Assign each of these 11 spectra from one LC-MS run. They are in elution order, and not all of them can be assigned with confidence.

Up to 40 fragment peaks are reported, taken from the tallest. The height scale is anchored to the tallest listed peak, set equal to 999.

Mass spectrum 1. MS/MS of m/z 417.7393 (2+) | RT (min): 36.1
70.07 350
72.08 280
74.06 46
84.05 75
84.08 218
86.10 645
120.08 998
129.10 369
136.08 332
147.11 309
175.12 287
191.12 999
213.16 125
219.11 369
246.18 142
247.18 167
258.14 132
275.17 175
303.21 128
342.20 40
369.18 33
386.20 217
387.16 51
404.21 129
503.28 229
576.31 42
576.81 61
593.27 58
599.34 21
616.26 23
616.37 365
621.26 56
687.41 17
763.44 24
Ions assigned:
| m/z | ion |
|---|---|
| 72.08 | Imm-V |
| 84.05 | Imm-E-H2O |
| 84.08 | Imm-K-NH3 |
| 86.10 | Imm-L/I |
| 120.08 | Imm-F |
| 129.10 | y1-H2O |
| 147.11 | y1 |
| 191.12 | a2 |
| 213.16 | internal LV |
| 219.11 | b2 |
| 258.14 | y2-NH3 |
| 275.17 | y2 |
| 342.20 | internal LVE |
| 386.20 | y3-H2O |
| 404.21 | y3 |
| 503.28 | y4 |
| 599.34 | y5-NH3 |
| 616.37 | y5 |
| 763.44 | y6 |
Match: AFLVEQK (99%)
Molecular formula: C39H63N9O11; Bond coverage: 6 of 6

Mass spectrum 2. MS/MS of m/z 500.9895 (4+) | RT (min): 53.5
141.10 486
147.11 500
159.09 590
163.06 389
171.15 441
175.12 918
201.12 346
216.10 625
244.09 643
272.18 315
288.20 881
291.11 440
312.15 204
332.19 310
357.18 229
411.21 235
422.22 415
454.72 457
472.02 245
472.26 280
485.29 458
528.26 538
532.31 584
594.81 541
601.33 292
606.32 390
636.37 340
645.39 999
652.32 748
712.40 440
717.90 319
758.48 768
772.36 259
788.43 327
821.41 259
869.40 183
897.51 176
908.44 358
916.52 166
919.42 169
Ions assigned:
| m/z | ion |
|---|---|
| 175.12 | y1 |
| 411.21 | y7^2 |
| 454.72 | y8^2 |
| 528.26 | y9^2 |
| 606.32 | y5 |
| 821.41 | y7 |
| 908.44 | y8 |
Match: SGQSALCDALFSSQSSKER (90%)
Molecular formula: C81H133N25O32S; Bond coverage: 5 of 18

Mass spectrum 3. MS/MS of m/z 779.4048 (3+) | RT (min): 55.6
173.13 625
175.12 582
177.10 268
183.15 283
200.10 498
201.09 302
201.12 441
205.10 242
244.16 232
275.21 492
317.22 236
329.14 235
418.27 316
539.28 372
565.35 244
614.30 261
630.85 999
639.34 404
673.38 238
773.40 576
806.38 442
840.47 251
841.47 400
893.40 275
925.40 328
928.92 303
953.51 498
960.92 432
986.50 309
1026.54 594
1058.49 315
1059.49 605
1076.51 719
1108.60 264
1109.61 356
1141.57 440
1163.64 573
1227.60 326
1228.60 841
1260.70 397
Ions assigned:
| m/z | ion |
|---|---|
| 275.21 | y2 |
| 630.85 | y10^2 |
| 773.40 | precursor-H2O^3 |
| 953.51 | y7 |
| 1058.49 | b10-H2O |
| 1059.49 | b10-NH3 |
| 1076.51 | b10 |
| 1163.64 | y9 |
| 1260.70 | y10 |
Match: QGDVYRQGATPPIWYLTDKK (60%); else anything else (40%)
Likely interfering peptide: AGAESDGQFQFTGIK (2+), giving b3 200.10, y3 317.22, b4 329.14, y4 418.27, y11 1227.60

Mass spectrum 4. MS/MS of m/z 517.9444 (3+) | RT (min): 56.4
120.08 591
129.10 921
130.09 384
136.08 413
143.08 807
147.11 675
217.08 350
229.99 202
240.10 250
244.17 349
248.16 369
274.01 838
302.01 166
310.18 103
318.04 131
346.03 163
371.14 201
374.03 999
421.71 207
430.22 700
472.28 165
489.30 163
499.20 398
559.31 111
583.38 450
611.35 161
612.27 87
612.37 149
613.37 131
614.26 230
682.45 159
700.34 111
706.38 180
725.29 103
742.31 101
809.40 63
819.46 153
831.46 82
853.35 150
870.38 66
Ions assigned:
| m/z | ion |
|---|---|
| 129.10 | y1-H2O |
| 130.09 | y1-NH3 |
| 136.08 | Imm-Y |
| 147.11 | y1 |
| 310.18 | y2 |
| 583.38 | b5 |
| 614.26 | y5 |
| 682.45 | b6 |
| 725.29 | y6-NH3 |
| 742.31 | y6 |
| 853.35 | y7-NH3 |
| 870.38 | y7 |
Match: KLLDLVQQSCNYK (99%)
Molecular formula: C68H114N18O21S; Bond coverage: 6 of 12

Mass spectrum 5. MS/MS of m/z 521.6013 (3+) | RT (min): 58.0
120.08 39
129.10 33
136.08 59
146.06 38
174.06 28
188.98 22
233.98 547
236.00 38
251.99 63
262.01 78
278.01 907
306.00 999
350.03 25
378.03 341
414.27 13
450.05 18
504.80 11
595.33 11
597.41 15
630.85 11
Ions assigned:
| m/z | ion |
|---|---|
| 129.10 | y1-H2O |
| 136.08 | Imm-Y |
| 146.06 | a1 |
| 174.06 | b1 |
| 414.27 | y4 |
| 504.80 | y9-H2O^2 |
| 595.33 | y10^2 |
| 630.85 | y11^2 |
Match: [Acetyl]-MEAYEQVQKGPLK (90%)
Molecular formula: C69H111N17O22S; Bond coverage: 4 of 12

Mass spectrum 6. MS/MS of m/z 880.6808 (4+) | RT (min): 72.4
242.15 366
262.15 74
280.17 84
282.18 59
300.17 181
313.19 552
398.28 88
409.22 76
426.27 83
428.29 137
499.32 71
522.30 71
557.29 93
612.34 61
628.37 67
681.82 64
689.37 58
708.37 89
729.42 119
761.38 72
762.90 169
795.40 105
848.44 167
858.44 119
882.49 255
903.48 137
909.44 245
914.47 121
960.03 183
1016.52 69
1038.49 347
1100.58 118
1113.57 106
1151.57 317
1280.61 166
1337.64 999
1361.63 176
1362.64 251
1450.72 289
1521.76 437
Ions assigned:
| m/z | ion |
|---|---|
| 428.29 | y4 |
| 499.32 | y5 |
| 557.29 | y11^2 |
| 628.37 | y6 |
| 729.42 | y7 |
| 1016.52 | y10 |
| 1113.57 | y11 |
| 1151.57 | b21-H2O^2 |
Match: VAEFNNVTPLSEEEVTSVKDMSPSAETEAPLAK (60%); else anything else (40%)

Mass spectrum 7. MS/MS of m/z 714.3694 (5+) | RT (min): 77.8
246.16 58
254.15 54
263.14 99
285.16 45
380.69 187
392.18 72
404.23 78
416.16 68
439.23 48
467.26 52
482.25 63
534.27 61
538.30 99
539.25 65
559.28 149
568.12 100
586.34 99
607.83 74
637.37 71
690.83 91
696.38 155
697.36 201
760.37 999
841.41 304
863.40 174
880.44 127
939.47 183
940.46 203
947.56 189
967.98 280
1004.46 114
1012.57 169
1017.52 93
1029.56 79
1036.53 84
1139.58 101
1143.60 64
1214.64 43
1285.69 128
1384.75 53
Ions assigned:
| m/z | ion |
|---|---|
| 246.16 | y2 |
| 254.15 | internal VGP |
| 285.16 | b4 |
| 439.23 | b6-H2O |
| 538.30 | b7-H2O |
| 559.28 | y5 |
| 637.37 | b8-H2O |
| 841.41 | y16^2 |
| 939.47 | y18^2 |
| 967.98 | y19^2 |
| 1017.52 | y20^2 |
| 1139.58 | y22^2 |
| 1285.69 | b28-NH3^2 |
Match: AAAAATVVPPMVGGPPFVGPVGFGPADRGHLDSPEAR (60%); else anything else (40%)

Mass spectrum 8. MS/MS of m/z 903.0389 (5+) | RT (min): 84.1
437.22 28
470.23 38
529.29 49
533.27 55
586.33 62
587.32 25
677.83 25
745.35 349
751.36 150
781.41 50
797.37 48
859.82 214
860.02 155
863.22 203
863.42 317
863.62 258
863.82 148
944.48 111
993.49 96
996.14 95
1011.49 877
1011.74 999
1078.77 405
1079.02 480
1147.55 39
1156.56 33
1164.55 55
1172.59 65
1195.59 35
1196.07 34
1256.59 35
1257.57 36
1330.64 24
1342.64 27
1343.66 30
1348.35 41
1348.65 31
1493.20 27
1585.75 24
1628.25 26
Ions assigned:
| m/z | ion |
|---|---|
| 437.22 | y7^2 |
| 470.23 | b5 |
| 529.29 | y9^2 |
| 533.27 | y4 |
| 745.35 | y6 |
| 944.48 | y8 |
| 1079.02 | y17^2 |
| 1172.59 | y10 |
Match: AEPATPAEAAQSDRHSLLEHSREFLDFFWDIAKPDQETR (60%); else anything else (40%)

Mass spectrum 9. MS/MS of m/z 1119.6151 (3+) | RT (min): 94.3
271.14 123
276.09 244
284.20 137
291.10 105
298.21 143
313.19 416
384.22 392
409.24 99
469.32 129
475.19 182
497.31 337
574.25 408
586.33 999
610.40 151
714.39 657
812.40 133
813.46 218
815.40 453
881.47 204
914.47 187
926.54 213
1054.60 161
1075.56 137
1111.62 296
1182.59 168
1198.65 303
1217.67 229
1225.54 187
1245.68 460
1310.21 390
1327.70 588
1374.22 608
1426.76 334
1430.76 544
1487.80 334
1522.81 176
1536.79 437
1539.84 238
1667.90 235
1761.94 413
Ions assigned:
| m/z | ion |
|---|---|
| 271.14 | internal AQA |
| 284.20 | internal GLL |
| 298.21 | internal ALL |
| 313.19 | b3 |
| 384.22 | b4 |
| 469.32 | a5 |
| 497.31 | b5 |
| 610.40 | b6 |
| 881.47 | y17^2 |
| 1075.56 | y21^2 |
| 1182.59 | y11 |
| 1245.68 | y25^2 |
| 1374.22 | y27^2 |
| 1430.76 | y28^2 |
| 1522.81 | y30^2 |
| 1536.79 | y15 |
| 1539.84 | b31-NH3^2 |
| 1761.94 | y17 |
Match: LAQALLEQGGLLTSSLPKPSAVTAMAFIQGTSR (90%)
Molecular formula: C148H250N40O46S; Bond coverage: 9 of 32

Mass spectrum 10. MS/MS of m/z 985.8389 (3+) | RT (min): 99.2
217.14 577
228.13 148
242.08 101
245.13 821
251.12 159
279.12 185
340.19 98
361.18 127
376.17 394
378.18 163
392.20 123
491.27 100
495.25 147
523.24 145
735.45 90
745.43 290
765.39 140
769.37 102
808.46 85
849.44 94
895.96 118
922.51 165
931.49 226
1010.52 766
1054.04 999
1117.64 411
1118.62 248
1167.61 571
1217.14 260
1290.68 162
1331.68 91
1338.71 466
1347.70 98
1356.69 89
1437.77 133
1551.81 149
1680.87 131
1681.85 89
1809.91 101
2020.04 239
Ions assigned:
| m/z | ion |
|---|---|
| 217.14 | a2 |
| 228.13 | internal NI |
| 245.13 | b2 |
| 251.12 | internal MF-CO |
| 279.12 | internal MF |
| 340.19 | internal PLE |
| 376.17 | b3 |
| 378.18 | internal MFV |
| 392.20 | internal LMF |
| 491.27 | internal LMFV |
| 495.25 | a4 |
| 523.24 | b4 |
| 808.46 | y7 |
| 849.44 | b7 |
| 922.51 | y8 |
| 1010.52 | y18^2 |
| 1054.04 | y19^2 |
| 1167.61 | y21^2 |
| 1217.14 | y22^2 |
| 1290.68 | y23^2 |
| 1338.71 | y12 |
| 1347.70 | y24-NH3^2 |
| 1437.77 | y13 |
| 1551.81 | y14 |
| 1680.87 | y15 |
| 1809.91 | y16 |
| 2020.04 | y18 |
Match: MLMFVNISPLEENVSESLNSLRFASK (99%)
Molecular formula: C130H211N33O41S2; Bond coverage: 13 of 25

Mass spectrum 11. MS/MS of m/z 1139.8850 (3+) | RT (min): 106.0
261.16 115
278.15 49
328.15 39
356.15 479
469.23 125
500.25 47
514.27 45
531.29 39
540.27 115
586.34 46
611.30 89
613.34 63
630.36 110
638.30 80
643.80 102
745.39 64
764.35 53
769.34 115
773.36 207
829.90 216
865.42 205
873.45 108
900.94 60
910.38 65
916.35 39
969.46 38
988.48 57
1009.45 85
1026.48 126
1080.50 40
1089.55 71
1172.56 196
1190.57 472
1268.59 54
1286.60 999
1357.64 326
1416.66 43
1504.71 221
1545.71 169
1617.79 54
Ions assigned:
| m/z | ion |
|---|---|
| 261.16 | b2 |
| 278.15 | y2 |
| 328.15 | internal TPE |
| 356.15 | internal PEE |
| 469.23 | internal PEEL |
| 514.27 | b5-NH3 |
| 531.29 | b5 |
| 540.27 | internal PEELA |
| 611.30 | internal PEELAA |
| 613.34 | b6-NH3 |
| 630.36 | b6 |
| 638.30 | y6 |
| 643.80 | y12^2 |
| 745.39 | b7 |
| 769.34 | y7 |
| 873.45 | b9 |
| 969.46 | y9 |
| 988.48 | b10 |
| 1009.45 | y10-NH3 |
| 1026.48 | y10 |
| 1172.56 | b12-H2O |
| 1190.57 | b12 |
| 1268.59 | y12-H2O |
| 1286.60 | y12 |
| 1357.64 | y13 |
| 1416.66 | b14 |
| 1504.71 | y14 |
| 1545.71 | b15 |
| 1617.79 | y15 |
Match: IFVGNVDGADTTPEELAALFAPYGTVMSCAVMK (99%)
Molecular formula: C152H237N35O48S3; Bond coverage: 18 of 32

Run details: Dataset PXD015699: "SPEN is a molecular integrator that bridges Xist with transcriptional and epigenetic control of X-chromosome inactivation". The sample material stems from Mus musculus. Sample conditions: material: nuclear extract; extract: GFP-trap immunoprecipitate. Protease for the digest: trypsin. The measurements used Q Exactive HF-X as the mass spectrometer and HCD for fragmentation.